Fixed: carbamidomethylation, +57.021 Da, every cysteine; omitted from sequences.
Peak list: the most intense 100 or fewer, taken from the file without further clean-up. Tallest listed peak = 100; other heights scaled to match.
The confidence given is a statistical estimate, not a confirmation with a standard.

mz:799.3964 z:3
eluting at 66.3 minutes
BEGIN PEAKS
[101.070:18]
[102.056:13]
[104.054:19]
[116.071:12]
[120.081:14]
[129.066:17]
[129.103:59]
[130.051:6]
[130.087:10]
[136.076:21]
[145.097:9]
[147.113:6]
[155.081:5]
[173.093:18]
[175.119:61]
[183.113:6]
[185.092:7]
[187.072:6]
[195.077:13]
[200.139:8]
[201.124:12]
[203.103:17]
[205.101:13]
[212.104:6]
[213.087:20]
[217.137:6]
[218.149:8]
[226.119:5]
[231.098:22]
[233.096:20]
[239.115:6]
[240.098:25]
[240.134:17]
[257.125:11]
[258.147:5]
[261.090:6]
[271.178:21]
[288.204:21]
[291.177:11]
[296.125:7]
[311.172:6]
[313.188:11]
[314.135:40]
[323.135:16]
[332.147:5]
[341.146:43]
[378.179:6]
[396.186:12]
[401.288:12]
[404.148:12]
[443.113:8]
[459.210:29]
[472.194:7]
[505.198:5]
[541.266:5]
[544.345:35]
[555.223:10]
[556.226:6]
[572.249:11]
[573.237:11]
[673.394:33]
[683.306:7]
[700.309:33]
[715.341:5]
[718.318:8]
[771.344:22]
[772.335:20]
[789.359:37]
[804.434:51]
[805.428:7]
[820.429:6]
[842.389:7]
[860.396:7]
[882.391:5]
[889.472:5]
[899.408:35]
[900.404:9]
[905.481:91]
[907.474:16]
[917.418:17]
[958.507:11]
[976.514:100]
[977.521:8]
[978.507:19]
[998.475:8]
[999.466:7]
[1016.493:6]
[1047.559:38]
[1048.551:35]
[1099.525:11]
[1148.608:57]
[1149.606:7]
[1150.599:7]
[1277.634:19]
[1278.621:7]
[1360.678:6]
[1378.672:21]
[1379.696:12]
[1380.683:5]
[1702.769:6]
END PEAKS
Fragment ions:
y1 +R: 175.119
y2 +I: 288.204
y3 +I: 401.288
b2 +QQ: 257.125
b6: 718.318
b7 +A: 789.359
b8 +A: 860.396
b9 +G: 917.418
b10 +V: 1016.493
y2-NH3: 271.178
b2-H2O: 239.115
b2-NH3: 240.098
b3-NH3: 341.146
b5-H2O: 572.249
b5-NH3: 573.237
b6-H2O: 700.309
b7-H2O: 771.344
b7-NH3: 772.335
b8-H2O: 842.389
b9-H2O: 899.408
b10-H2O: 998.475
b10-NH3: 999.466
b11-H2O: 1099.525
a1: 101.070
GVT-H2O internal: 240.134
GVT internal: 258.147
TET-H2O internal: 314.135
TET internal: 332.147
immonium E: 102.056
immonium M: 104.054
b9-H2O M+1: 900.404
Possible peptides: {"QQTMTQAAGVTETAATM[+15.9949]EEIIR": 0.90}
Chemical formula: C97H166N28O38S2
Precursor error: +13.1 ppm
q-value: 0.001
Precursor neutral mass: 2395.167 Da
Order taken from the database: T3-Q6, T11-E19

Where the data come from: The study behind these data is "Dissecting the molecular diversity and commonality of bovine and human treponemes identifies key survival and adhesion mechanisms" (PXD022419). Conditions of this sample: material: cell pellet. The peptides come from proteins digested with trypsin. Measured on Q Exactive.